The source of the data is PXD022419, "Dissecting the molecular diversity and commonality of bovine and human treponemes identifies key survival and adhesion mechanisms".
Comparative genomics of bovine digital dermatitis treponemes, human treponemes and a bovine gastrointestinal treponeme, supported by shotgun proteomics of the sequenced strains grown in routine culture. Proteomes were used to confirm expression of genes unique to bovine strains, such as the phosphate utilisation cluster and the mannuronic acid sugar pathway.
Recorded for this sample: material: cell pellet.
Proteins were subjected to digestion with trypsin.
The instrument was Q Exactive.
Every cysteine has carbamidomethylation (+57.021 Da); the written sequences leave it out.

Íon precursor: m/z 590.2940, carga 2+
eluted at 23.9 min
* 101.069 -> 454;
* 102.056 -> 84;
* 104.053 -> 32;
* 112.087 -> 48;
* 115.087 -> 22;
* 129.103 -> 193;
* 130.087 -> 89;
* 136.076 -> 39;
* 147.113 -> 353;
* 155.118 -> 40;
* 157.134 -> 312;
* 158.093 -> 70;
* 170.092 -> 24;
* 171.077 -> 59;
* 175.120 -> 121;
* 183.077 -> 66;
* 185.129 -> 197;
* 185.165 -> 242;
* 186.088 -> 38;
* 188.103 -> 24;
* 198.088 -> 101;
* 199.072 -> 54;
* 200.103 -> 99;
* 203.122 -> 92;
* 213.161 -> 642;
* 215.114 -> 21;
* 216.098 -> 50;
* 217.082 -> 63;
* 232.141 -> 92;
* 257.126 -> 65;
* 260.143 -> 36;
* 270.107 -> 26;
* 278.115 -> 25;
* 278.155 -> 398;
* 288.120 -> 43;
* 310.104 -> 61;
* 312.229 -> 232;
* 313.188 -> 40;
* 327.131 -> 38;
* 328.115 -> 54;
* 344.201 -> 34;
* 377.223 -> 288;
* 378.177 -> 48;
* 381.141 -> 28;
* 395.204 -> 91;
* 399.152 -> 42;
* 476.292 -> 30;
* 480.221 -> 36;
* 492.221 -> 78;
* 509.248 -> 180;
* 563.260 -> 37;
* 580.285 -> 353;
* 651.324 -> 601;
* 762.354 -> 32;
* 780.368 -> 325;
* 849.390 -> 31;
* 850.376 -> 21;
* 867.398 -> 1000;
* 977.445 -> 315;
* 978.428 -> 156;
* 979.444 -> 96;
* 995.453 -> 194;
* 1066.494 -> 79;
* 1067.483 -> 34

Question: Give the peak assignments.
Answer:
m/z 867.398: y8
m/z 651.324: y6
m/z 580.285: y5
m/z 780.368: y7
m/z 977.445: y9-H2O
m/z 157.134: a2
m/z 185.129: b2
m/z 995.453: y9
m/z 509.248: y4
m/z 978.428: y9-NH3
m/z 175.120: y1
m/z 198.088: int(QS-H2O)
m/z 200.103: int(AQ)
m/z 232.141: y2
m/z 395.204: y3
m/z 102.056: E immonium
m/z 1066.494: y10
m/z 492.221: y4-NH3
m/z 158.093: y1-NH3
m/z 257.126: int(AAN)
m/z 217.082: int(SE)
m/z 199.072: int(SE-H2O)
m/z 216.098: int(QS)
m/z 112.087: R-NH3 immonium
m/z 378.177: y3-NH3
m/z 288.120: int(SEA)
m/z 313.188: b3
m/z 136.076: Y immonium
m/z 186.088: int(AN)
m/z 563.260: y5-NH3
m/z 762.354: y7-H2O
m/z 849.390: y8-H2O
m/z 270.107: int(SEA-H2O)
m/z 278.115: int(NY)
m/z 188.103: int(QS-CO)
m/z 215.114: y2-NH3
m/z 850.376: y8-NH3

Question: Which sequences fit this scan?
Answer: LAQSEAANYGR - very strong, 99%

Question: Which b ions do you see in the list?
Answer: b2 and b3.

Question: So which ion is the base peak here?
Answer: Peak at m/z 867.398, assigned y8: the last 8 residues (SEAANYGR), charge 1+.

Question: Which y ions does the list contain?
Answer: y1, y2, y3, y4, y5, y6, y7, y8, y9 and y10.